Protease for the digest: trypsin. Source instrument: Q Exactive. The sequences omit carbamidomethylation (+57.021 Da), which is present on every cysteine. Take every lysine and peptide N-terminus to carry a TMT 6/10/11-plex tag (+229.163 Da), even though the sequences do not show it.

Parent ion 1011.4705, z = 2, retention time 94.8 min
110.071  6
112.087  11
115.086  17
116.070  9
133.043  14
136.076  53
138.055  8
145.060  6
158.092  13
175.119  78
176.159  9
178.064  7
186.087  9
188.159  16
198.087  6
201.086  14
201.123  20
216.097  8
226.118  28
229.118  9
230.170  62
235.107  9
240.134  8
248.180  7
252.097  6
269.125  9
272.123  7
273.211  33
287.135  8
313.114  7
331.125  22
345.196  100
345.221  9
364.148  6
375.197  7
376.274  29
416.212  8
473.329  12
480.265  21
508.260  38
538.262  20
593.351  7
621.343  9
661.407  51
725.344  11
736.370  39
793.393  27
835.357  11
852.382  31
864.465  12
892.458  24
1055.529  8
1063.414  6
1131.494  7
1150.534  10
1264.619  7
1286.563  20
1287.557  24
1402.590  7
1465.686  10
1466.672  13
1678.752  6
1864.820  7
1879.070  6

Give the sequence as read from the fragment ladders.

The precursor m/z of 1011.4705 at charge 2+ translates to a neutral mass of 2020.926 Da.

Beginning at water plus a proton (19.018), read the y ions from the C-terminus:
y1 175.119: +156.101 = R
y3 375.197: +200.078 = tentatively A + E, order unknown
y4 538.262: +163.065 = Y
y? 852.382: +314.120 = tentatively Q + W, order unknown
y? 1286.563: +434.181 = a stretch of undetermined residues
Gap from the last y ion to MH+: 735.37 = a stretch of undetermined residues

b ions: N-terminus first, starting mass one proton (1.007):
b1 345.196: +344.189 = D with the terminal +229.16
b2 508.260: +163.064 = Y
b3 621.343: +113.083 = L/I
b4 736.370: +115.027 = D
b5 793.393: +57.023 = G
b6 892.458: +99.065 = V
b7 1055.529: +163.071 = Y

Across the two ladders, b 1055.529 to the complement of y 852.382: 115.03 = D

Combined: DYLDGVYD<gap 314.120>Y<gap 200.078>R. These steps give only the mass of each gap. L is written for L/I.

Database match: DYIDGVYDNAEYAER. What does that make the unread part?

Gap 314.120 -> NAE (314.123)
Gap 200.078 -> AE (200.080)
The peptide's calculated mass is 2020.922 Da.

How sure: near certain, 99%
Ions assigned: {"b1": 345.196, "y1": 175.119, "intact tag": 230.170, "Y immonium": 136.076, "b4": 736.370, "b2": 508.260, "y7": 852.382, "b5": 793.393, "y11 isotope": 1287.557, "b6": 892.458, "a2": 480.265, "y11": 1286.563, "internal ID-CO": 201.123, "y4": 538.262, "internal AE": 201.086, "b11-H2O": 1466.672, "y1-NH3": 158.092, "a6": 864.465, "R-NH3 immonium": 112.087, "y7-NH3": 835.357, "internal YA": 235.107, "internal NA": 186.087, "internal ID": 229.118, "b3": 621.343, "y2-NH3": 287.135, "b7": 1055.529, "y3": 375.197, "internal DGV": 272.123, "a3": 593.351, "internal AEY": 364.148}